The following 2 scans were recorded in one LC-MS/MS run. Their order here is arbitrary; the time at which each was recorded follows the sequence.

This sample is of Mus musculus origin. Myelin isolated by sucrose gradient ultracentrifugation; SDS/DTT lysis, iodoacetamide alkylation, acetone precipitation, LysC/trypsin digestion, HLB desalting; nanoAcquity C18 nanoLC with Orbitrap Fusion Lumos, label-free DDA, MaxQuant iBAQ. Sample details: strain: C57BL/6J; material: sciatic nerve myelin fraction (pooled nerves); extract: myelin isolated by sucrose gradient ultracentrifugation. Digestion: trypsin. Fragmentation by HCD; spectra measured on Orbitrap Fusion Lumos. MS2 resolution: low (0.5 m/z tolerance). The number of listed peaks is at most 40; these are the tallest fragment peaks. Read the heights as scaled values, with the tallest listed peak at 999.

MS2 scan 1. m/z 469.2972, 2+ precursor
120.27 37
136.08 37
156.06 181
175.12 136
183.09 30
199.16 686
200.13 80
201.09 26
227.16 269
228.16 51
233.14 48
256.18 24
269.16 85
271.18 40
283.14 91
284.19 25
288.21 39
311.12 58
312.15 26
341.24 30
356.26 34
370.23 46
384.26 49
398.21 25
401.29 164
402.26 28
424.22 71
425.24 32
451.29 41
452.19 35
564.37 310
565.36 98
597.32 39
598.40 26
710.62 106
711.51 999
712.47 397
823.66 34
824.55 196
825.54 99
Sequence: LLFYLIR
How sure: almost certain
Assignments: y5 (711.51), a2 (199.16), y5 iso1 (712.47), y4 (564.37), b2 (227.16), y6 (824.55), y3 (401.29), y1 (175.12), y6 iso1 (825.54), y4 iso1 (565.36), y4^2 (283.14), y3-NH3 (384.26), y2-NH3 (271.18), y2 (288.21), immonium Y (136.08), y3 iso1 (402.26)
RT: 41.2 min

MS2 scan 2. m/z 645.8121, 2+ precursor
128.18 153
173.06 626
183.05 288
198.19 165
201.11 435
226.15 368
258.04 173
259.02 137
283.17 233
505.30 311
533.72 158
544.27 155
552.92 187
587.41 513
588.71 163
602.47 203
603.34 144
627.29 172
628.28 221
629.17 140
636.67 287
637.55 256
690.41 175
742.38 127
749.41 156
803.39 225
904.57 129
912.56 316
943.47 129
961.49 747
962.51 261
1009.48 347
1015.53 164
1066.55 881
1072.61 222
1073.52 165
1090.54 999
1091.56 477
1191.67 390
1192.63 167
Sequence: VTEGTIREEQE
How sure: almost certain
Assignments: y9 (1090.54), y8 (961.49), a2 (173.06), y10-H2O^2 (587.41), y9 iso1 (1091.56), b2 (201.11), y10 (1191.67), b2-H2O (183.05), p-H2O^2 (636.67), y8 iso1 (962.51), y6 (803.39), y9-H2O (1072.61), y5 (690.41), y10 iso1 (1192.63), b9 (1015.53), y7 (904.57), y8-H2O (943.47)
RT: 16.9 min